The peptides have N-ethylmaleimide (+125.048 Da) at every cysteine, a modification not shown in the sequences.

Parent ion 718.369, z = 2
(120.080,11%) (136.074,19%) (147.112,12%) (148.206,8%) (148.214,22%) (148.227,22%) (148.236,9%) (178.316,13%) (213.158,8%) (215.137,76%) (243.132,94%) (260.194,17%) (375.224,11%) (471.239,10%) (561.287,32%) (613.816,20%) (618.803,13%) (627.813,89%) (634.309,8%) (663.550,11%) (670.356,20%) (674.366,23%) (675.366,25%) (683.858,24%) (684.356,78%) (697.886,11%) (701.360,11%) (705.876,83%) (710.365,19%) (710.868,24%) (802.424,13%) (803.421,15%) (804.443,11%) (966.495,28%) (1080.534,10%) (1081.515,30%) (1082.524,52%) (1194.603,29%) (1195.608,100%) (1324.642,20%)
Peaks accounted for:
147.112: y1+ +K
260.194: y2+ +L
375.224: y3+ +D
561.287: y5+ +GE
674.366: y6+ +I
802.424: y7+ +Q
1080.534: y9+ +DY
243.132: b2+ +LE
471.239: b4+ +LD
634.309: b5+ +Y
215.137: a2+
136.074: imm Y
Likeliest peptide: LELDYQIGEDLK (near certain, 99%)
Modified residues: none | Formula: C64H102N14O23 | Calculated mass: 1434.7242 Da | Intensity explained: 29% | Cleavages seen: 9 of 11 | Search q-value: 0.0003

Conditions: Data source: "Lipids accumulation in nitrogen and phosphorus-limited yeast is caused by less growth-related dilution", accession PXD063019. Organisms in this study: Yarrowia lipolytica and Rhodotorula toruloides. Sample conditions: strain: IFO0880; material: cells; method: label-free data-dependent acquisition, Orbitrap Fusion Lumos. The sample was digested using trypsin. Fragmentation | HCD.